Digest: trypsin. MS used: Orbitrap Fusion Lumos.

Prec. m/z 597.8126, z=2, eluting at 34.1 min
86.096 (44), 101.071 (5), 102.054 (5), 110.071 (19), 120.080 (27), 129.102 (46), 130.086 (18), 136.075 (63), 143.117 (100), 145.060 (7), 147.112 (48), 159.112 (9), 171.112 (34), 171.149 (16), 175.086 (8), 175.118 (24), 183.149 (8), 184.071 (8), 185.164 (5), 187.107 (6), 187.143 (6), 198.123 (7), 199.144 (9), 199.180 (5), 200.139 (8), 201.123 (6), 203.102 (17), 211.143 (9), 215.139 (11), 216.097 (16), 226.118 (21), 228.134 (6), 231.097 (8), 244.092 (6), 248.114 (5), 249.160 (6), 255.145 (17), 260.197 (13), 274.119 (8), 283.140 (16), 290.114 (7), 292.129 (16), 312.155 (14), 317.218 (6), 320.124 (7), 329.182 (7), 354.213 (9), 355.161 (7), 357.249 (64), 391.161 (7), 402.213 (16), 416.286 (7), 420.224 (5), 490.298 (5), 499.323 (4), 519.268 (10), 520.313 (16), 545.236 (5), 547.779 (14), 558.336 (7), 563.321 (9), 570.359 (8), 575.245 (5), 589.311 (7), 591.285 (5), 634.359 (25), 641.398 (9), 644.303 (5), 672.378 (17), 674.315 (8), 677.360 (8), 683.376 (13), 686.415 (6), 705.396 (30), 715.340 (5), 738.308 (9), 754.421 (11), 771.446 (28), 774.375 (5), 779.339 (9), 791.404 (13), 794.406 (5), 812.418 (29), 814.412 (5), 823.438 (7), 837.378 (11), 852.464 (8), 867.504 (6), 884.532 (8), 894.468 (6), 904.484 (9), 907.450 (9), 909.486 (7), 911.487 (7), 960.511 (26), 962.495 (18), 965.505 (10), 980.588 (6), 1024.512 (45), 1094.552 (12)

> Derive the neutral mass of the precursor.
The m/z less the proton mass (1.00728), all multiplied by 2, is 1193.611 Da.

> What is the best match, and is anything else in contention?
AVDGFAAM[Oxidation]VAVK
ID confidence: very high
Close rivals: none

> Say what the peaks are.
143.12 (a2) | 147.11 (y1) | 129.10 (y1-H2O) | 1024.51 (y10) | 171.11 (b2) | 705.40 (y7) | 120.08 (Imm-F) | 960.51 (y10-CH4SO) | 634.36 (y6) | 130.09 (y1-NH3) | 641.40 (y7-CH4SO) | 563.32 (y5) | 779.34 (b8) | 570.36 (y6-CH4SO) | 852.46 (y8) | 416.29 (y4) | 909.49 (y9) | 320.12 (int DGF) | 391.16 (int DGFA) | 317.22 (y3) | 814.41 (b9-CH4SO) | 715.34 (b8-CH4SO) | 499.32 (y5-CH4SO)

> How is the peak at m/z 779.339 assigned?
m/z 779.339 is identified as b8, representing the first 8 residues (AVDGFAAM), charge 1+.